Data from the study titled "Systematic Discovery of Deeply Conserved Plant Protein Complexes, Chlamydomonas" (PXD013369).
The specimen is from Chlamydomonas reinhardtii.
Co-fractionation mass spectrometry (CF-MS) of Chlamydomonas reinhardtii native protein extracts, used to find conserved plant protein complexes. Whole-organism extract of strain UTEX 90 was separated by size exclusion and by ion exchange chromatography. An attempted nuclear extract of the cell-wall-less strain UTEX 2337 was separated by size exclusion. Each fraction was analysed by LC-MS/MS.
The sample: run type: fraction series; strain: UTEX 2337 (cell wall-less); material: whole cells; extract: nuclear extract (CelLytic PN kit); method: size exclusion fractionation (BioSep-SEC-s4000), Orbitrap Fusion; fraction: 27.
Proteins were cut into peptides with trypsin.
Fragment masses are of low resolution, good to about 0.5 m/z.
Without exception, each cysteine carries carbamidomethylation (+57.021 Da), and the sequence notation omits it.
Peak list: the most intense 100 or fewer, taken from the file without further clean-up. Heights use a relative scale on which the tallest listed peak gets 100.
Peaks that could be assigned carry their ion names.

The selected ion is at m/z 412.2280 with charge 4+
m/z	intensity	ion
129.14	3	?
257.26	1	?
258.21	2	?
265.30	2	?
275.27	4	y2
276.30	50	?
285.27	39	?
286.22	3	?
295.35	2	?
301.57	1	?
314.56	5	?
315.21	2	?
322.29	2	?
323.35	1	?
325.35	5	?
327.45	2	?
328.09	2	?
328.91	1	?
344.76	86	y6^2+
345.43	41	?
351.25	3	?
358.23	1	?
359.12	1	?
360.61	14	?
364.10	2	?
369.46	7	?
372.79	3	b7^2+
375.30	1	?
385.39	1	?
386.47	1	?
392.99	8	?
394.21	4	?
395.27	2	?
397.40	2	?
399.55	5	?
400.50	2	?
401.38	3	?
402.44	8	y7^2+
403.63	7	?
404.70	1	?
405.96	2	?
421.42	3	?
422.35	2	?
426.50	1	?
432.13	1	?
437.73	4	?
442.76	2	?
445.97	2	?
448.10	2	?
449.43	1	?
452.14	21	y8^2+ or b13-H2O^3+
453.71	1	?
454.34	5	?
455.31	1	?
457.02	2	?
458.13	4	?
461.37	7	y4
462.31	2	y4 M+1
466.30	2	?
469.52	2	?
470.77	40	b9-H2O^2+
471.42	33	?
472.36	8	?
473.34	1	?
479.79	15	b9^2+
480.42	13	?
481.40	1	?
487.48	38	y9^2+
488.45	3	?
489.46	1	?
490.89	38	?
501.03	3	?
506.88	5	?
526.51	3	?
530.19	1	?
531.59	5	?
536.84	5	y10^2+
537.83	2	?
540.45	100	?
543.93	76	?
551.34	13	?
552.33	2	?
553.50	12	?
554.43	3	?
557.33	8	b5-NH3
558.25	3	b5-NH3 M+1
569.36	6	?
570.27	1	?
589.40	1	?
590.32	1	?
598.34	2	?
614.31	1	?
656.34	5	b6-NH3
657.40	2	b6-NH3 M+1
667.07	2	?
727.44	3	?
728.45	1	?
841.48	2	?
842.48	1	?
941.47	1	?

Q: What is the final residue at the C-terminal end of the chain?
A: The residue is lysine (K).

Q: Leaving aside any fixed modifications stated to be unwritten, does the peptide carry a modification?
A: No, nothing to report.

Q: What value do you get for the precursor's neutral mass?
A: 1644.883 Da, the result of (m/z minus 1.00728) times 4.

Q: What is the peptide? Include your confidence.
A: QGKPYVAVDVKGEQK
Chance of being right: 0.99
Competing matches: none

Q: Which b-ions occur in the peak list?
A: b7 and b9.

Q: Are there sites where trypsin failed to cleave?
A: The chain stayed uncut after K11, which makes 1.

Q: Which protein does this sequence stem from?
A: Uncharacterized protein (CHLRE_02g080600v5, A0A2K3E0I1), residues 151 to 165; it is shared, with other genes numbering 1.

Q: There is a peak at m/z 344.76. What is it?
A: m/z 344.76 is assigned as y6^2+, that is, the last 6 residues (VKGEQK), charge 2+.